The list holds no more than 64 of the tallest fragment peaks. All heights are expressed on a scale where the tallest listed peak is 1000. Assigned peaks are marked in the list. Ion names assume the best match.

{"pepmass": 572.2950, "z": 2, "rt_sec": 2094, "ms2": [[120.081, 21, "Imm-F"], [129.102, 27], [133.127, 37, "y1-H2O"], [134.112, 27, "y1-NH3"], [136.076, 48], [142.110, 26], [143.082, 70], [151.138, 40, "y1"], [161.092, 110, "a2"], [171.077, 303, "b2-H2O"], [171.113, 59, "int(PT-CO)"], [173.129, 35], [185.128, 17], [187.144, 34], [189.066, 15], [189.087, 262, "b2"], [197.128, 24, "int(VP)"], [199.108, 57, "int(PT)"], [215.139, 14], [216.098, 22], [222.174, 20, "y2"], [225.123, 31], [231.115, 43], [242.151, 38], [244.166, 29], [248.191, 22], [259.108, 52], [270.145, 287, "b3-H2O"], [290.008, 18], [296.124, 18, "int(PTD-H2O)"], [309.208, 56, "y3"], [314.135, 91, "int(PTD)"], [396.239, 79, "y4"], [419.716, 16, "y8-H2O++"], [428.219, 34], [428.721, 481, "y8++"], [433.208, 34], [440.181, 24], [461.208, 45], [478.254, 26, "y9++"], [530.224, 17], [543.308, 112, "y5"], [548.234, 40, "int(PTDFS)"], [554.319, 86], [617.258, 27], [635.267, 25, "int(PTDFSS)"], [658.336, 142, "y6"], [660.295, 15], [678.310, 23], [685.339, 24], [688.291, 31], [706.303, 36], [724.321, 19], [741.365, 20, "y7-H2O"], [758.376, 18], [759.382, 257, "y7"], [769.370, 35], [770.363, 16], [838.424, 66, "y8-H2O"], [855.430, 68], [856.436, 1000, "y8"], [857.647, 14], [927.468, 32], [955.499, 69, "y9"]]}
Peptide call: STVPTDFSSAK(+4)
Conf.: near certain, 99%
Modified residues: a SILAC label on K11; Calculated mass: 1142.5757 Da; Bonds covered: 9 of 10; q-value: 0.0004; Precursor neutral mass: 1142.575 Da; Order not shown by the fragments: S1-T2

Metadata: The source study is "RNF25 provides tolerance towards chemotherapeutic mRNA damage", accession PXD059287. Organism(s): Homo sapiens. Experimental condition: strain: HAP1; material: cells; dose: 5 µM; time: 4 hours; extract: diGly (ubiquitin remnant) peptide enrichment. The peptides result from digestion with trypsin. Instrument and fragmentation method: Q Exactive Plus, HCD.